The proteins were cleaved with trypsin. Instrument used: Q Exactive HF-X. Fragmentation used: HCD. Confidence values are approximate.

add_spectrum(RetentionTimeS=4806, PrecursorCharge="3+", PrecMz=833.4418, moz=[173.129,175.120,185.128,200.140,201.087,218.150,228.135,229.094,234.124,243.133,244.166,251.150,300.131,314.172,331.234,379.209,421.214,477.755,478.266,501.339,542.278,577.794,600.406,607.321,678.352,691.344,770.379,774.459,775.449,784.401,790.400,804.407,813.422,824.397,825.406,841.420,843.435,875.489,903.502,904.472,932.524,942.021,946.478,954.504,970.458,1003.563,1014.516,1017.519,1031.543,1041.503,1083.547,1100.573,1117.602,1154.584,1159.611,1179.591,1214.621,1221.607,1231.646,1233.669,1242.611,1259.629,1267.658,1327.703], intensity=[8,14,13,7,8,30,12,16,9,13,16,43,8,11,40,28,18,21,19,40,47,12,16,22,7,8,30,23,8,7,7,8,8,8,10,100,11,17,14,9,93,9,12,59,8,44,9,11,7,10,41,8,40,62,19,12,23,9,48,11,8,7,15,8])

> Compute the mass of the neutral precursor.
2497.304 Da, the result of (m/z minus 1.00728) times 3.

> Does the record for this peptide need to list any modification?
Yes, as follows: propionamide on C17.

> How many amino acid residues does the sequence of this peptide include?
23 amino acid residues.

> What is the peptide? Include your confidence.
#1 LHQVEYAIEAINNAGTC[Propionamide]VGILAK (strong)

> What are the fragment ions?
{"185.128": "AI internal", "200.140": "y2-H2O", "201.087": "EA internal", "218.150": "y2", "228.135": "QV internal", "229.094": "NN internal", "243.133": "IE internal", "251.150": "b2", "300.131": "NNA internal", "314.172": "AIE internal", "331.234": "y3", "379.209": "b3", "421.214": "b7 2+", "477.755": "b8 2+", "501.339": "y5", "542.278": "b9 2+", "577.794": "b10 2+", "600.406": "y6", "607.321": "b5", "770.379": "b6", "774.459": "y7", "813.422": "a7", "824.397": "b7-NH3", "841.420": "b7", "932.524": "y9", "954.504": "b8", "1003.563": "y10", "1083.547": "b9", "1100.573": "y11-NH3", "1117.602": "y11", "1154.584": "b10", "1214.621": "y12-NH3", "1231.646": "y12", "1267.658": "b11", "1327.703": "y13-NH3"}